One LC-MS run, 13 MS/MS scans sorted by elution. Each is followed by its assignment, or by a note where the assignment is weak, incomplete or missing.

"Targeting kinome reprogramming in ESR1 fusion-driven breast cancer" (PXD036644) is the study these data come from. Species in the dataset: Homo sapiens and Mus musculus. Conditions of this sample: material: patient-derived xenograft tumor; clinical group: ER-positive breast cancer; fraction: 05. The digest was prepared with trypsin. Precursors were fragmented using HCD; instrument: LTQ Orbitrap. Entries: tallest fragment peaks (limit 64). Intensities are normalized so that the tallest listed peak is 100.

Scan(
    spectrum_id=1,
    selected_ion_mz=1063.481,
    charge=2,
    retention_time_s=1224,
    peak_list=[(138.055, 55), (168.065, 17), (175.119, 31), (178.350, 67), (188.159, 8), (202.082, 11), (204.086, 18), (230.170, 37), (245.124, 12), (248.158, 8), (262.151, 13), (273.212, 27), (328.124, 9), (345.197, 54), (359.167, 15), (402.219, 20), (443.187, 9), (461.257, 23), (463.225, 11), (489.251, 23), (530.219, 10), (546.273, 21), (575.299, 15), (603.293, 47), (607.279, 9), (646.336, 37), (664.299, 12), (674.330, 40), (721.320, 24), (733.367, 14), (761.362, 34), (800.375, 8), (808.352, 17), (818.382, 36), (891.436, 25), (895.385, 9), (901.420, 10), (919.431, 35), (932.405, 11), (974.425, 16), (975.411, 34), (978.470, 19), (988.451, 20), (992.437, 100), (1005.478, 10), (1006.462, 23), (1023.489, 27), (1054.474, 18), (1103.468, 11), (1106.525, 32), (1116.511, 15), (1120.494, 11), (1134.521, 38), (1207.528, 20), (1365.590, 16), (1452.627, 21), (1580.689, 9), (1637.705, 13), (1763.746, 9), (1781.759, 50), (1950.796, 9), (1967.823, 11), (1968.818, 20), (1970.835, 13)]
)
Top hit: [TMT6plex]-DGSGGASGTSQPSSGGGSSNSR
Reliability: 99%
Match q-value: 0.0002
Stretches of unproven order: G17-S18, S19-N20
Fragment assignments:
992.44: y11
345.20: b1
1781.76: y21
603.29: b5
674.33: b6
1134.52: b11
646.34: a6
230.17: cleaved tag
818.38: b8
919.43: b9
975.41: y11-NH3
761.36: b7
1106.53: a11
175.12: y1
891.44: a9
721.32: y8
461.26: a3
489.25: b3
1006.46: b10
546.27: b4
1452.63: y16
988.45: b10-H2O
1207.53: y13
402.22: b2
978.47: a10
1054.47: parent-H2O++
808.35: y9
1365.59: y15
974.43: y11-H2O
359.17: y3-NH3
575.30: a5
1116.51: b11-H2O
733.37: a7
1637.71: y19
262.15: y2
664.30: y7
245.12: y2-NH3
1103.47: y12-NH3
463.23: y4
202.08: SN internal
1120.49: y12
901.42: b9-H2O
1763.75: y21-H2O
895.39: y10
607.28: y6
443.19: PSSGGG internal
1580.69: y18
800.38: b8-H2O

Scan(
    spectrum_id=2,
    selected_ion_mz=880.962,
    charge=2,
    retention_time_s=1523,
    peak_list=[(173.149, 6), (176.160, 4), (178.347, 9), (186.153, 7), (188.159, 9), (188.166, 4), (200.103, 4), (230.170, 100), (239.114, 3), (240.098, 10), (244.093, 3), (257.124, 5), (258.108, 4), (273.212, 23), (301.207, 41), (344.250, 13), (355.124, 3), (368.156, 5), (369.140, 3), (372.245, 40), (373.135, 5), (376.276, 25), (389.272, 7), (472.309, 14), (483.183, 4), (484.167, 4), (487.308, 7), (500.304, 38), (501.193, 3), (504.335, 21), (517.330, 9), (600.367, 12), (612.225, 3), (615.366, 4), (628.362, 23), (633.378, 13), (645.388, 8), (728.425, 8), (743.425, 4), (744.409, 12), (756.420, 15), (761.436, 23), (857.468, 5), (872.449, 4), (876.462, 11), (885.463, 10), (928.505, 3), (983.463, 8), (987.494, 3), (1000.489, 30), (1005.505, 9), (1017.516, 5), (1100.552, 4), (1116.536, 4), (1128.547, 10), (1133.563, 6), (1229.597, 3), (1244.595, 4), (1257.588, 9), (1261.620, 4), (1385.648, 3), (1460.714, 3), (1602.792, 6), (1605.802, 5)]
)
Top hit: [TMT6plex]-AAQQQEDQEQK[TMT6plex]
Reliability: 99%
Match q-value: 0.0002
Stretches of unproven order: none
Fragment assignments:
230.17: cleaved tag
301.21: b1
372.25: b2
500.30: b3
1000.49: b7
376.28: y1
761.44: y4
273.21: a1
628.36: b4
504.34: y2
756.42: b5
472.31: a3
633.38: y3
344.25: a2
744.41: y4-NH3
600.37: a4
876.46: y5
885.46: b6
1128.55: b8
240.10: QE-H2O internal
1005.51: y6
1257.59: b9
728.43: a5
983.46: b7-NH3
487.31: y2-NH3
1133.56: y7
857.47: a6
373.14: QED internal
257.12: QQ internal
258.11: QE internal
615.37: y3-H2O
743.43: y4-H2O
1244.60: y8-NH3
1116.54: y7-NH3
872.45: parent-NH3++
200.10: AQ internal
1261.62: y8
1100.55: a8
1229.60: a9
244.09: DQ internal
355.12: QED-H2O internal
987.49: y6-H2O
1460.71: y10
501.19: QQED internal
1385.65: b10

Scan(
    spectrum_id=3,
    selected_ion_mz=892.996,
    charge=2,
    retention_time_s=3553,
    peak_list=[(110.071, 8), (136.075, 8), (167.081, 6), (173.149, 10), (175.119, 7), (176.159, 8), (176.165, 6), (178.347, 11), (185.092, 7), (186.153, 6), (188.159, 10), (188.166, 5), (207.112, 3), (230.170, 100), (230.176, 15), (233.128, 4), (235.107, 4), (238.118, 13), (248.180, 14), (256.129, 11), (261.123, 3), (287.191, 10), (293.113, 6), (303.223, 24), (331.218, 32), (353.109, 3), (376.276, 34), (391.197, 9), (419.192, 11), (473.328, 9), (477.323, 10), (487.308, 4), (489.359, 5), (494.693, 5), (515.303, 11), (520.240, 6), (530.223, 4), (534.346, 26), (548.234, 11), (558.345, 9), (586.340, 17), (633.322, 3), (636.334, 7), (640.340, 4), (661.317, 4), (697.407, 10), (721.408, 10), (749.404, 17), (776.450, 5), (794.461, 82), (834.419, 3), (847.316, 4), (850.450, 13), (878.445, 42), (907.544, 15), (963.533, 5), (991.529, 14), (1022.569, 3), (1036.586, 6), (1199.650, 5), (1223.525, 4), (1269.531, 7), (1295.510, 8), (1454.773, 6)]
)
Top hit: [TMT6plex]-TPSAYELPYGTK[TMT6plex]
Reliability: 99%
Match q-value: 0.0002
Stretches of unproven order: P2-S3
Fragment assignments:
230.17: cleaved tag
794.46: y5
878.45: b6
376.28: y1
331.22: b1
534.35: y3
303.22: a1
749.40: b5
586.34: b4
907.54: y6
991.53: b7
238.12: PSA-H2O internal
850.45: a6
256.13: PSA internal
548.23: PSAYE internal
515.30: b3
419.19: PSAY internal
697.41: y4
721.41: a5
477.32: y2
558.35: a4
136.08: imm(Y)
185.09: PS internal
167.08: PS-H2O internal
293.11: YE internal
1454.77: y11
1036.59: y7
776.45: y5-H2O
963.53: a7
1199.65: y8
233.13: PY-CO internal
487.31: a3
235.11: AY internal
661.32: PSAYEL internal
207.11: AY-CO internal
261.12: PY internal

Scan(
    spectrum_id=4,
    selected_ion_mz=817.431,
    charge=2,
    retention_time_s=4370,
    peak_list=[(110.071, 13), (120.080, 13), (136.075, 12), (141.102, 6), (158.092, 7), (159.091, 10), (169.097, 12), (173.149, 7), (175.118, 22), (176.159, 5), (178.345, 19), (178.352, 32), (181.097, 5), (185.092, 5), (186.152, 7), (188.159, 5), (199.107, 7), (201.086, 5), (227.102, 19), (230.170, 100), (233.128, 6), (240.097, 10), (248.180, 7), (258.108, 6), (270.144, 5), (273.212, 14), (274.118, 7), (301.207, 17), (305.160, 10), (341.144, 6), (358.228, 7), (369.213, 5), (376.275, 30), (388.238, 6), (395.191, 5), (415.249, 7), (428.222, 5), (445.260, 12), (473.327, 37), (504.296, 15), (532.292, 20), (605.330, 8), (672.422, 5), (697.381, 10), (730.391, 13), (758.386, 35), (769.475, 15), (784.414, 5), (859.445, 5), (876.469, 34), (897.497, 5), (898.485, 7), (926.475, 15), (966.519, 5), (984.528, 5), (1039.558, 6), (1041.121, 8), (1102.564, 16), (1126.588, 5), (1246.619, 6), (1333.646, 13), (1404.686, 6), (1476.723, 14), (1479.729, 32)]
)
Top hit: [TMT6plex]-ASGSPEPAISWFR
Reliability: 99%
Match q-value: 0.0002
Stretches of unproven order: P5-E6, P7-A8, W11-F12
Fragment assignments:
230.17: cleaved tag
758.39: b6
876.47: y7
175.12: y1
532.29: b4
301.21: b1
1102.56: y9
504.30: a4
926.48: b8
273.21: a1
1333.65: y12
120.08: imm(F)
730.39: a6
445.26: b3
159.09: imm(W)
305.16: y2-NH3
898.49: a8
158.09: y1-NH3
388.24: b2
1246.62: y11
1039.56: b9
369.21: PAIS internal
1126.59: b10
395.19: PEPA internal
859.45: y7-NH3
Likely co-fragmented peptide: [TMT6plex]-QGPGQSLSFPENYQTLPK[TMT6plex], 3+, precursor 817.11. Ions: y1 376.28, b2 415.25, y2 473.33, b5 697.38, b6 784.41, b7 897.50, b8 984.53

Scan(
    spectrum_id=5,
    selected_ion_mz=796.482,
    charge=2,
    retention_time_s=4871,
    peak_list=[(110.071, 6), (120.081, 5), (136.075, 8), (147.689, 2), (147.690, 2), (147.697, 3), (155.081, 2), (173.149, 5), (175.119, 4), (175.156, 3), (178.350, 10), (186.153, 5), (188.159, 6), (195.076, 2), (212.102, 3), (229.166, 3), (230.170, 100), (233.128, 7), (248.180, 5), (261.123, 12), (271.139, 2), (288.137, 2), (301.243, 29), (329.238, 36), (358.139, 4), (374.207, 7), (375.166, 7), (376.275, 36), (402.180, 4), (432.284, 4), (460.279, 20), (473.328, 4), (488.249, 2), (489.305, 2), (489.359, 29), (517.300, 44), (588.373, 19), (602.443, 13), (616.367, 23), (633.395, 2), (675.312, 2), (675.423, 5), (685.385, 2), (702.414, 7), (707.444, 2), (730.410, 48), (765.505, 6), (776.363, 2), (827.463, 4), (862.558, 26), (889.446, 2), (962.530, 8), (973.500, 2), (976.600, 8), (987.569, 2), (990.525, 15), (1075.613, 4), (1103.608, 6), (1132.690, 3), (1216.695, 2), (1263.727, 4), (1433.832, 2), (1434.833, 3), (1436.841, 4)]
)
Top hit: [TMT6plex]-VMGVNPYILK[TMT6plex]
Reliability: 99%
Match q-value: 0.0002
Stretches of unproven order: none
Fragment assignments:
230.17: cleaved tag
730.41: b5
517.30: b3
329.24: b1
376.28: y1
301.24: a1
489.36: y2
862.56: y5
616.37: b4
460.28: b2
588.37: a4
990.53: b7
602.44: y3
261.12: PY internal
962.53: a7
136.08: imm(Y)
976.60: y6
702.41: a5
375.17: NPY internal
233.13: PY-CO internal
374.21: PYI internal
1103.61: b8
765.51: y4
827.46: b6
1263.73: y9
432.28: a2
402.18: MGVN internal
1075.61: a8
212.10: NP internal
1132.69: y8
271.14: GVN internal
489.31: a3
488.25: NPYI internal
288.14: MGV internal
973.50: b7-NH3
1216.70: b9

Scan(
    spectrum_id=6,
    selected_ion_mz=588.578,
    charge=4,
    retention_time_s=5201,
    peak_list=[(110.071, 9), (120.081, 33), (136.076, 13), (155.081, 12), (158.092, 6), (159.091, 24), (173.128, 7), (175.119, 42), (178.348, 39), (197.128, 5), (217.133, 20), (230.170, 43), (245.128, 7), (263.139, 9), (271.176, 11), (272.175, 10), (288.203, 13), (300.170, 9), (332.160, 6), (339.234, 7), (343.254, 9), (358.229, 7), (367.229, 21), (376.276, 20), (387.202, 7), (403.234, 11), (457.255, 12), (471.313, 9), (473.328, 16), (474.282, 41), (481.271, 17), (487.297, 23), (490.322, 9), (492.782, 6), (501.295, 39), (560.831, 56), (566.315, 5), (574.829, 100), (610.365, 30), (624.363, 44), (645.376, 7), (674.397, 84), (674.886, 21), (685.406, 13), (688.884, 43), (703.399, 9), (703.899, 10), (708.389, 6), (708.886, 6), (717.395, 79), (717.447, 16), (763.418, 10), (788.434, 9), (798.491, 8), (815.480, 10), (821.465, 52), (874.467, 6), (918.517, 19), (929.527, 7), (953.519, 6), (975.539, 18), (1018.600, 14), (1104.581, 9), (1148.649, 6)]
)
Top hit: [TMT6plex]-HNPARPVFVEGPFSLWLR
Reliability: 99%
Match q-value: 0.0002
Stretches of unproven order: P3-R5, P6-V7, S14-L15
Fragment assignments:
574.83: b8++
674.40: y5
717.40: b11++
821.47: y6
624.36: b9++
688.88: b10++
230.17: cleaved tag
175.12: y1
474.28: y3
501.30: b7++
120.08: imm(F)
159.09: imm(W)
367.23: b1
217.13: PF-CO internal
918.52: y7
975.54: y8
481.27: b2
288.20: y2
457.26: y3-NH3
155.08: GP internal
271.18: y2-NH3
403.23: b5++
272.18: LW-CO internal
110.07: imm(H)
1104.58: y9
300.17: LW internal
788.43: b5-NH3
339.23: a1
245.13: PF internal
387.20: SLW internal
708.89: b11-NH3++
1148.65: b8
708.39: b11-H2O++
332.16: PFS internal
158.09: y1-NH3
492.78: b7-NH3++
566.32: b8-NH3++
197.13: PV internal

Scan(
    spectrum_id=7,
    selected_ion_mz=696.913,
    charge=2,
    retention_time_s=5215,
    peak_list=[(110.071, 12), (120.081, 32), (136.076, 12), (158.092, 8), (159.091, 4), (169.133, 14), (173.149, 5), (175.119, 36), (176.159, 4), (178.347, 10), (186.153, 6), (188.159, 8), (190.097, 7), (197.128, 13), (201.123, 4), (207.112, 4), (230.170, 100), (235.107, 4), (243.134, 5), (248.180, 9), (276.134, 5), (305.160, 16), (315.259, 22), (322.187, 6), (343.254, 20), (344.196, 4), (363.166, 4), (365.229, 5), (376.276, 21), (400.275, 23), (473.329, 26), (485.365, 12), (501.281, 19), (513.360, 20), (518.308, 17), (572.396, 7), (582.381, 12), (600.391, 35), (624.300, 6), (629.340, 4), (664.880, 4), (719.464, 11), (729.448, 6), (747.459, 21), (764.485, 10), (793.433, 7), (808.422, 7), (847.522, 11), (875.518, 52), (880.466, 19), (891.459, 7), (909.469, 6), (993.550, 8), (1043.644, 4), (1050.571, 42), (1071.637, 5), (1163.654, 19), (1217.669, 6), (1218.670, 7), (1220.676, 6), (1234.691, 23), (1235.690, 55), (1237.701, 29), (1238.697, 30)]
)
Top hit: [TMT6plex]-LGISFQPVFR
Reliability: 99%
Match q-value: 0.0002
Stretches of unproven order: P7-V8
Fragment assignments:
230.17: cleaved tag
875.52: b6
1050.57: y9
175.12: y1
600.39: b4
120.08: imm(F)
400.28: b2
315.26: a1
747.46: b5
343.25: b1
513.36: b3
880.47: y7
501.28: y4-NH3
518.31: y4
305.16: y2-NH3
169.13: PV-CO internal
197.13: PV internal
582.38: b4-H2O
485.37: a3
847.52: a6
719.46: a5
158.09: y1-NH3
993.55: y8
793.43: y6
572.40: a4
322.19: y2
729.45: b5-H2O
276.13: FQ internal
1071.64: b8
235.11: SF internal
207.11: SF-CO internal
363.17: SFQ internal
201.12: IS internal
344.20: PVF internal
629.34: y5-NH3
1043.64: a8

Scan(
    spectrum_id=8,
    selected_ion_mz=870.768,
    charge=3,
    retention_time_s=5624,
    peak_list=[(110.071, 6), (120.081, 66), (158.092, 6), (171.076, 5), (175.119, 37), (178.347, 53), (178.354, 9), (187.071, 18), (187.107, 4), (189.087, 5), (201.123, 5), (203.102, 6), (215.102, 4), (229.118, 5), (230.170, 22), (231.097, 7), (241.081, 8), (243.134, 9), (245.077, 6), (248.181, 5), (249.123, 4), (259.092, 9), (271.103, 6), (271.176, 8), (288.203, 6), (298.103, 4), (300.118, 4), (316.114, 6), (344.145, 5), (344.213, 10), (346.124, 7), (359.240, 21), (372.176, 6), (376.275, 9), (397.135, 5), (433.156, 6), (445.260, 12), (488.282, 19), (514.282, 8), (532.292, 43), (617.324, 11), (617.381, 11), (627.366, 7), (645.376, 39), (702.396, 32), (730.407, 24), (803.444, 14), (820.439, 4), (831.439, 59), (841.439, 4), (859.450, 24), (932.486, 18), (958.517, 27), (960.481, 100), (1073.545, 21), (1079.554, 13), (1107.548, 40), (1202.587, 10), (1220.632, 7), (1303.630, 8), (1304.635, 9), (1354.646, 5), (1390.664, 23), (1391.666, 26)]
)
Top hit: [TMT6plex]-NTSIGEEFISTEDVELEEAIR
Reliability: 99%
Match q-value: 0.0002
Stretches of unproven order: none
Fragment assignments:
960.48: b7
120.08: imm(F)
831.44: b6
532.29: b3
1107.55: b8
645.38: b4
175.12: y1
702.40: b5
958.52: y8
1391.67: y12 iso1
859.45: y7
730.41: y6
1390.66: y12
230.17: cleaved tag
359.24: y3
1073.55: y9
488.28: y4
932.49: a7
187.07: GE internal
803.44: a6
1079.55: a8
445.26: b2
617.32: y5
617.38: a4
1202.59: y10
344.21: b1
1304.64: y11 iso1
243.13: EL internal
259.09: EE internal
1303.63: y11
241.08: EE-H2O internal
514.28: b3-H2O
271.18: y2-NH3
346.12: TED internal
627.37: b4-H2O
231.10: TE internal
1220.63: b9
433.16: STED internal
372.18: ELE internal
316.11: GEE internal
288.20: y2
158.09: y1-NH3
245.08: ED internal
203.10: TE-CO internal
201.12: SI internal
189.09: TS internal
171.08: TS-H2O internal
344.15: EDV internal
229.12: VE internal
298.10: GEE-H2O internal
187.11: DV-CO internal
841.44: y7-H2O
215.10: DV internal

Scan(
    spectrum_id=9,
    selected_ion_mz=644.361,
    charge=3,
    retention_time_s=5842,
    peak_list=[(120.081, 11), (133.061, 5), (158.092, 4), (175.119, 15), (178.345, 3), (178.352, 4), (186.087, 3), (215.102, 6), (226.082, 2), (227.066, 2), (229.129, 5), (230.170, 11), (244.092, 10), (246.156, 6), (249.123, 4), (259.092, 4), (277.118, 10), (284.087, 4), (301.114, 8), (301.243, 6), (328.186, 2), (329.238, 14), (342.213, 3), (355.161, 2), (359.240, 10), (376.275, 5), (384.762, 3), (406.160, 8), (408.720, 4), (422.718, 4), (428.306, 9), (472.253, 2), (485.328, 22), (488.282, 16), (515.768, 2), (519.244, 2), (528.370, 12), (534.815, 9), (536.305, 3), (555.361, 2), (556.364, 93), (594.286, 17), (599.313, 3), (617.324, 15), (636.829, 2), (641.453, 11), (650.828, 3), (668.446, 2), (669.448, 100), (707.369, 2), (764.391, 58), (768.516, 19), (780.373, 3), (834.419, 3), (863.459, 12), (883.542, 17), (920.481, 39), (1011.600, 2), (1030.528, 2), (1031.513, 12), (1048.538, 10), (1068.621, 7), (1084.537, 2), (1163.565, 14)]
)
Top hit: [TMT6plex]-VVGALVDQGVFEELAR
Reliability: 99%
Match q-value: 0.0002
Stretches of unproven order: none
Fragment assignments:
669.45: b5
556.36: b4
764.39: y6
920.48: y8
485.33: b3
768.52: b6
883.54: b7
488.28: y4
175.12: y1
617.32: y5
329.24: b1
1163.57: y10
528.37: a4
863.46: y7
1031.51: y9-NH3
230.17: cleaved tag
120.08: imm(F)
641.45: a5
244.09: DQ internal
1048.54: y9
277.12: FE internal
359.24: y3
428.31: b2
301.11: DQG internal
406.16: FEE internal
1068.62: b9
246.16: y2
215.10: VD internal
301.24: a1
229.13: y2-NH3
249.12: FE-CO internal
158.09: y1-NH3
259.09: EE internal
342.21: y3-NH3
186.09: QG internal
599.31: y5-H2O
1011.60: b8
515.77: y9-H2O++
1030.53: y9-H2O
328.19: LVD internal
519.24: FEEL internal

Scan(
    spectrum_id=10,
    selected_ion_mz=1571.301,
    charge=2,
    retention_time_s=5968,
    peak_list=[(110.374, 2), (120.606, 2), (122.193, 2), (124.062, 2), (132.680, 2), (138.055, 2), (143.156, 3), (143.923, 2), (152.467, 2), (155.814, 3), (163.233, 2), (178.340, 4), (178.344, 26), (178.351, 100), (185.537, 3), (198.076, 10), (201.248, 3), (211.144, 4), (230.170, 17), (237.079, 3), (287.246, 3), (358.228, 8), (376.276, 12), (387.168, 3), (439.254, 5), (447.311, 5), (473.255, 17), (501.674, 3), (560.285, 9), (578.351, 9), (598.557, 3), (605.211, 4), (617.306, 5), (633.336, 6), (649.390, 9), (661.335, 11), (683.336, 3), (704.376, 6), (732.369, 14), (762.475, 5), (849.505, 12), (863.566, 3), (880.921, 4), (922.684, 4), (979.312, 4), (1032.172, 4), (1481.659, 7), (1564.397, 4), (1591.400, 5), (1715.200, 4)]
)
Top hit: [TMT6plex]-QDSTAPSSTSSSDPILDFNISLAMAK[TMT6plex]
Reliability: 90%
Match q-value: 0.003
Stretches of unproven order: P6-I20
Fragment assignments:
230.17: cleaved tag
473.26: b2
732.37: b5
376.28: y1
849.51: y6
661.34: b4
649.39: y4
560.29: b3
578.35: y3
358.23: b1
633.34: a4
704.38: a5
447.31: y2
762.48: y5
439.25: DPIL internal

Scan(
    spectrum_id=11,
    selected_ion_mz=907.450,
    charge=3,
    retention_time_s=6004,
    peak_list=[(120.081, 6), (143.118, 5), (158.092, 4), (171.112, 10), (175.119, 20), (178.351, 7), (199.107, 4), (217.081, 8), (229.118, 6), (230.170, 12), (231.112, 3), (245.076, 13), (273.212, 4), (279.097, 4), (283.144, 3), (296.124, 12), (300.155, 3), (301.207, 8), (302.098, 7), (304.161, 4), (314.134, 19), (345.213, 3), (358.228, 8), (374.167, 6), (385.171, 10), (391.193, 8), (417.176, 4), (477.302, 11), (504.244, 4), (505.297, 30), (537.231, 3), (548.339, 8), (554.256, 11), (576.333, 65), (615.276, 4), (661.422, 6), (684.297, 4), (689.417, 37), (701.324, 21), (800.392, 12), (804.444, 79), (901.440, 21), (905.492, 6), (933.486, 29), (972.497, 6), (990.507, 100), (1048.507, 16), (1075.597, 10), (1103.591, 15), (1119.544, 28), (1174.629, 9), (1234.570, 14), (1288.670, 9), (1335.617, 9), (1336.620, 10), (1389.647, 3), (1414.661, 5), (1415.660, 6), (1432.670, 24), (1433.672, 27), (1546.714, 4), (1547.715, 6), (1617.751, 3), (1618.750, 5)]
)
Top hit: [TMT6plex]-AGFALDEGIANPTDAFTVFYSER
Reliability: 80%
Other possibilities: [TMT6plex]-AGFALDEGLANPTDAFTVFYSER (15%)
The sequence fits with Ile and with Leu.
Fragment assignments, assuming the first:
990.51: b8
804.44: b6
576.33: b4
689.42: b5
505.30: b3
933.49: b7
1119.54: y9
1433.67: y12 iso1
1432.67: y12
701.32: y5
901.44: y7
175.12: y1
314.13: PTD internal
1048.51: y8
1103.59: b9
1234.57: y10
245.08: DE internal
230.17: cleaved tag
800.39: y6
296.12: PTD-H2O internal
554.26: y4
477.30: a3
1075.60: a9
171.11: GI internal
1336.62: y11 iso1
385.17: PTDA internal
1174.63: b10
1335.62: y11
1288.67: b11
358.23: b2
391.19: y3
301.21: b1
217.08: TD internal
548.34: a4
302.10: DEG internal
120.08: imm(F)
905.49: a7
1547.72: y13 iso1
229.12: LD internal
1415.66: y12-H2O iso1
661.42: a5
374.17: y3-NH3
972.50: b8-H2O
1414.66: y12-H2O
1618.75: y14 iso1
143.12: GI-CO internal
684.30: y5-NH3
158.09: y1-NH3
199.11: PT internal
304.16: y2
1546.71: y13
273.21: a1
1617.75: y14
300.16: ALD internal
537.23: y4-NH3

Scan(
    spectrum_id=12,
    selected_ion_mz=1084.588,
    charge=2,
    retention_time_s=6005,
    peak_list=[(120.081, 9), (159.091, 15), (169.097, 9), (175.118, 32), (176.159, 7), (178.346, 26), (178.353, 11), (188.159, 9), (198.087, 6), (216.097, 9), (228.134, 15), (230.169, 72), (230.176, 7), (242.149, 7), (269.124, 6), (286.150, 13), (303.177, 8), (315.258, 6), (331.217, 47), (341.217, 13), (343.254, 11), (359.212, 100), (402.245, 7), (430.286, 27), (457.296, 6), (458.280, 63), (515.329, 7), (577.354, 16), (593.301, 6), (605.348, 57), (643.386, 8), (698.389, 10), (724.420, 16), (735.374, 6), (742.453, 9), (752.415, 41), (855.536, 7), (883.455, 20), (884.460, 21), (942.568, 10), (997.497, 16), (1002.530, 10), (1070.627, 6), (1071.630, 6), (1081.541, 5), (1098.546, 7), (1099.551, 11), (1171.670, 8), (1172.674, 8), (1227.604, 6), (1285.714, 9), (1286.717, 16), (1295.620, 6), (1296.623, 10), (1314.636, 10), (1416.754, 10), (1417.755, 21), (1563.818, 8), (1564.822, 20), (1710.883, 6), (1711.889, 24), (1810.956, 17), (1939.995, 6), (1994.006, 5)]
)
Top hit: [TMT6plex]-EVFFMNTQSIVQLVQR
Reliability: 99%
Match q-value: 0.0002
Stretches of unproven order: none
Fragment assignments:
359.21: b1
230.17: cleaved tag
458.28: b2
605.35: b3
331.22: a1
752.42: b4
175.12: y1
430.29: a2
884.46: b5 iso1
883.46: b5
577.35: a3
724.42: a4
997.50: b6
228.13: VQ internal
286.15: y2-NH3
341.22: IVQ internal
1416.75: y12
942.57: y8
216.10: NT internal
120.08: imm(F)
1285.71: y11
742.45: y6
1172.67: y10 iso1
303.18: y2
643.39: y5
1171.67: y10
1563.82: y13
402.25: y3
242.15: QL internal
1098.55: b7
855.54: y7
515.33: y4
1071.63: y9 iso1
1070.63: y9
1710.88: y14
198.09: NT-H2O internal
1295.62: b9-H2O

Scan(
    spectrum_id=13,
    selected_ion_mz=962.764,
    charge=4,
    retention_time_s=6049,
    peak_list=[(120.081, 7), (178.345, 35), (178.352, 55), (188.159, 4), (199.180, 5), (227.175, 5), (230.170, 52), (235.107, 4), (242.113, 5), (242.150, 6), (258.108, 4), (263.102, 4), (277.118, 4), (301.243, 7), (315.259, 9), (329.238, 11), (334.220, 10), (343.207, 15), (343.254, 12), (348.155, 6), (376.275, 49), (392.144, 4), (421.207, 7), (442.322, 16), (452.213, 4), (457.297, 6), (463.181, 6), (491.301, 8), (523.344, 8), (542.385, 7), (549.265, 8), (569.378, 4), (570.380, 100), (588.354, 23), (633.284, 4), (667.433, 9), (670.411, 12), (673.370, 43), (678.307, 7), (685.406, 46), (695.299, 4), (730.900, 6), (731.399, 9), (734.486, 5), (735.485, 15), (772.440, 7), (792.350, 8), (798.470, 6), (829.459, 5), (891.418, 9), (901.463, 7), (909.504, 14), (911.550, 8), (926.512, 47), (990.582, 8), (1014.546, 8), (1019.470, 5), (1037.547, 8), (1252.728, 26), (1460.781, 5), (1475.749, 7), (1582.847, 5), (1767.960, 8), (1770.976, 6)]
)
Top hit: [TMT6plex]-VLQPPPEQENVQYAGLDFEAILLQPGSPPDK[TMT6plex]
Reliability: 90%
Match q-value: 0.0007
Stretches of unproven order: P5-E7, Q8-V11, Q12-Q24
Fragment assignments:
570.38: b3
230.17: cleaved tag
376.28: y1
926.51: y7
685.41: y4
588.35: y3
442.32: b2
343.21: y4++
329.24: b1
667.43: b4
1037.55: y8-NH3
990.58: b7
491.30: y2
549.27: PPPEQ internal
301.24: a1
772.44: y5
542.39: a3
120.08: imm(F)
678.31: PPPEQE internal
421.21: PPPE internal
348.16: FEA internal
242.15: LQ internal
463.18: DFEA internal
829.46: y6
242.11: PGS internal
199.18: IL-CO internal
227.18: IL internal
1460.78: b11
695.30: PPEQEN internal
277.12: FE internal
258.11: EQ internal
263.10: DF internal
235.11: YA internal
392.14: DFE internal
452.21: PPEQ internal
Likely co-fragmented peptide: [TMT6plex]-LNTDPMLLQFFK[TMT6plex], 2+, precursor 963.05. Ions: b2 457.30, y2 523.34, y3 670.41, b4 673.37, y4 798.47, b6 901.46, y5 911.55, b7 1014.55, y8 1252.73, y11 1582.85